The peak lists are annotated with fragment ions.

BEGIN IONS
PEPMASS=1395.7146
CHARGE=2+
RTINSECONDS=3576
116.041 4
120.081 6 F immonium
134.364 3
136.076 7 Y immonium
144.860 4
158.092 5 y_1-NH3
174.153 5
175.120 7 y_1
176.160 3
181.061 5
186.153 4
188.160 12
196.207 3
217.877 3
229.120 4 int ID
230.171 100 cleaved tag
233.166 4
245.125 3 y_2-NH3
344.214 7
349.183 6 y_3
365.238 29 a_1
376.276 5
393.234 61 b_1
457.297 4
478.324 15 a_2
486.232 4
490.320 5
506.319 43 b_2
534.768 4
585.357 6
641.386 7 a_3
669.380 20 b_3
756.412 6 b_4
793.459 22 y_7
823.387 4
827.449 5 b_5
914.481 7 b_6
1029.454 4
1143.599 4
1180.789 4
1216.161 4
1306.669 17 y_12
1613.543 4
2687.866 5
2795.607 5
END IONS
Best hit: [TMT6plex]-YLYSASIDLNDGNVQDIFALSSR (very likely, 90%)
PTMs: a TMT 6/10/11-plex tag on the N-terminus
Elemental formula: C121[13C]4H193N30[15N]O41
Calculated monoisotopic mass: 2789.4075 Da
Share of listed intensity explained: 76%
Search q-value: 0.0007

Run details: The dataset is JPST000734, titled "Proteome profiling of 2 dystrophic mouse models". Sample source (organism): Mus musculus. Conditions of this sample: strain: C57BL/6 background; material: tibialis anterior muscle; health: mixed: healthy and Duchenne muscular dystrophy models; time: 80 weeks of age; multiplexed genotypes: wild type, mdx, mdx52 (3 mice each); fraction: IEF fraction 01. Cleavage enzyme: trypsin. Measured on Q Exactive (HCD).